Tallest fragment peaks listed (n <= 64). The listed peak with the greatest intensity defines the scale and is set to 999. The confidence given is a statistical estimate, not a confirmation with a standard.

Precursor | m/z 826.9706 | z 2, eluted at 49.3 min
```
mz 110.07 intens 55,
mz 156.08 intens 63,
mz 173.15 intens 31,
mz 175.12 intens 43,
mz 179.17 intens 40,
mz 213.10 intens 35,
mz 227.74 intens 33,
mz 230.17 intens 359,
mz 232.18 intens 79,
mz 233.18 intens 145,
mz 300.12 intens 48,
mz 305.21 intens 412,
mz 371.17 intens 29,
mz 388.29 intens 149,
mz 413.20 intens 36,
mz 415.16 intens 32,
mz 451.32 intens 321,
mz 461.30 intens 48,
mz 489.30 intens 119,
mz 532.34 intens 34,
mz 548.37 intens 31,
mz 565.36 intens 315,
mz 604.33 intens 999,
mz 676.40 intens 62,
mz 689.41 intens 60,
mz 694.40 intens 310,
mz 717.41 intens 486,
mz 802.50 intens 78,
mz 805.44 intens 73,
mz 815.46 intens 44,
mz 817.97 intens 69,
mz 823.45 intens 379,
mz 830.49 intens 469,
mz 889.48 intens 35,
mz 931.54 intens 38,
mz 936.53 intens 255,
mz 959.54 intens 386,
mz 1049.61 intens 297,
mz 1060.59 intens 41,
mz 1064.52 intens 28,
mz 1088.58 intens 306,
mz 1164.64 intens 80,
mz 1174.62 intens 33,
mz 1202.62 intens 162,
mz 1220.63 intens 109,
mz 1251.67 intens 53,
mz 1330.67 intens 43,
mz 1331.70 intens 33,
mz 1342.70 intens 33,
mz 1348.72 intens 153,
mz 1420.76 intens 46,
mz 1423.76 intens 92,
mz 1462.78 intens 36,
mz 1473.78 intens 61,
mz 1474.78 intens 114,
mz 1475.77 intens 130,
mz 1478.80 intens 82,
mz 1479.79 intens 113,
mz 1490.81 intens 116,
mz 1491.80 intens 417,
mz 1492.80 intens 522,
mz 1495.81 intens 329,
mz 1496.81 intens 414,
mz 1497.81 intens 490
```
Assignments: 451.32 y1, 565.36 y2, 694.40 y3, 823.45 y4, 936.53 y5, 1049.61 y6, 1164.64 y7, 1251.67 y8, 489.30 b2, 604.33 b3, 717.41 b4, 830.49 b5, 959.54 b6, 1088.58 b7, 1202.62 b8, 676.40 y3-18, 805.44 y4-18, 461.30 a2, 689.41 a4, 802.50 a5, 931.54 a6, 1174.62 a8, 817.97 precursor-18^2, 305.21 tag ion
Candidate sequences: {"(tmtpro)-PSDLLEENK(tmtpro)": "99%"}
Precursor mass error: -0.7 ppm
Source protein: RalBP1-associated Eps domain-containing protein 1 (REPS1, Q96D71)
Precursor neutral mass: 1651.927 Da

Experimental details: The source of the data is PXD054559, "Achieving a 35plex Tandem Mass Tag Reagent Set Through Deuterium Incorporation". The sample was obtained from Homo sapiens. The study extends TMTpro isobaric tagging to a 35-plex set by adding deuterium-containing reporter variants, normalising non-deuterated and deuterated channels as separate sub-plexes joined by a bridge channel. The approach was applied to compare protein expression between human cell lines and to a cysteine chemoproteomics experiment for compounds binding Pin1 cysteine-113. The sample: material: cells. Proteins were proteolysed with trypsin. Frag. method: HCD.